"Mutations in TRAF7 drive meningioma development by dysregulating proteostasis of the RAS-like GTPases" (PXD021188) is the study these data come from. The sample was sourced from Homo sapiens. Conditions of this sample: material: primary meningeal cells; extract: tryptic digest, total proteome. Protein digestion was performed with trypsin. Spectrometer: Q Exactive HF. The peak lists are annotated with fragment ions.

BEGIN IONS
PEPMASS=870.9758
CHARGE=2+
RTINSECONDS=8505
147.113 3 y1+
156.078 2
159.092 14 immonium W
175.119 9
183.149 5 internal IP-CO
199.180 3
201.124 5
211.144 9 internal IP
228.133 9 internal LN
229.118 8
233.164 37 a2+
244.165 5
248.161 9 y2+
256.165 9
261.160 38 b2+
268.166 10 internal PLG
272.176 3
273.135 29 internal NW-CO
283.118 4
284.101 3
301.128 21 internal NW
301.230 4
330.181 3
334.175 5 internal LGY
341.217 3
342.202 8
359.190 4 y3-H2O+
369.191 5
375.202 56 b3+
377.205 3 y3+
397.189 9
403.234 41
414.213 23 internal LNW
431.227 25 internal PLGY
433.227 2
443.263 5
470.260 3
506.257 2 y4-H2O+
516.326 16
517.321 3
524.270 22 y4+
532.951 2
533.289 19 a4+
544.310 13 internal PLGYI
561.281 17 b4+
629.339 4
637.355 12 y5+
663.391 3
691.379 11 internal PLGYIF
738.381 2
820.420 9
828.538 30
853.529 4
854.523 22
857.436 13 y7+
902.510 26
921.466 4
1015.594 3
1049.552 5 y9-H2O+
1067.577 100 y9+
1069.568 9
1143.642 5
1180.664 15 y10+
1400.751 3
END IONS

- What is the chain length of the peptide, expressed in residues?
  Peptide length = 14 residues.

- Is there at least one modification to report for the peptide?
  Modifications to report: none.

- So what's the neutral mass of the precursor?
  Mass (neutral) 1739.937 Da, computed as (m/z − 1.00728) × 2.

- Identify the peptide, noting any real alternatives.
  FLNWIPLGYIFETK (near certain, 99%)

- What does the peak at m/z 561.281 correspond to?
  For m/z 561.281, the assignment is b4+: the first 4 residues (FLNW), charge 1+.

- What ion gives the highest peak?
  What appears at m/z 1067.577 is y9+, namely the last 9 residues (PLGYIFETK), charge 1+.